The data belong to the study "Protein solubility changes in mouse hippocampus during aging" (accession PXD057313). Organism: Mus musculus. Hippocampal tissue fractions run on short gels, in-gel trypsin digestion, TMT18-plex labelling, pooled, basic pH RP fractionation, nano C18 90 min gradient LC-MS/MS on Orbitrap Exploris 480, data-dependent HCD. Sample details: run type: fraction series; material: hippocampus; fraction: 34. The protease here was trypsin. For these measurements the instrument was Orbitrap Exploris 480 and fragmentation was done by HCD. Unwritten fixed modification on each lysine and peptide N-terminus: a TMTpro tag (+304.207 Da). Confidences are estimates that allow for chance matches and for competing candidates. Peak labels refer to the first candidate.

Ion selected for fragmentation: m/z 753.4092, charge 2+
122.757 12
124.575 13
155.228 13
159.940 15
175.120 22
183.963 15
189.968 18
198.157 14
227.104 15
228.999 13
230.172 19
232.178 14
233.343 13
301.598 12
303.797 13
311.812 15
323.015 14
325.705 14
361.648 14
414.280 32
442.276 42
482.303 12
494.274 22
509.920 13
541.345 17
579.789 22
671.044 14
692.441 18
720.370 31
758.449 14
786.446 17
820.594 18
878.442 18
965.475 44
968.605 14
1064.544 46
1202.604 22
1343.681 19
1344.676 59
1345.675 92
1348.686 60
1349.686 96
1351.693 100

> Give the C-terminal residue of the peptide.
Arginine, R.

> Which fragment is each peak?
mz,ion
175.120,y1
414.280,a1
442.276,b1
494.274,y4
541.345,b2
720.370,y6
758.449,a5
786.446,b5
878.442,y8
965.475,y9
1064.544,y10

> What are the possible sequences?
* HVSSAPEFATR, 99%

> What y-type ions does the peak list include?
y1, y4, y6, y8, y9 and y10.

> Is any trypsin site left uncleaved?
Zero.

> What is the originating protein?
Mitochondrial nicotinamide adenine dinucleotide transporter SLC25A51 (Slc25a51, Q5HZI9), residues 112 to 122.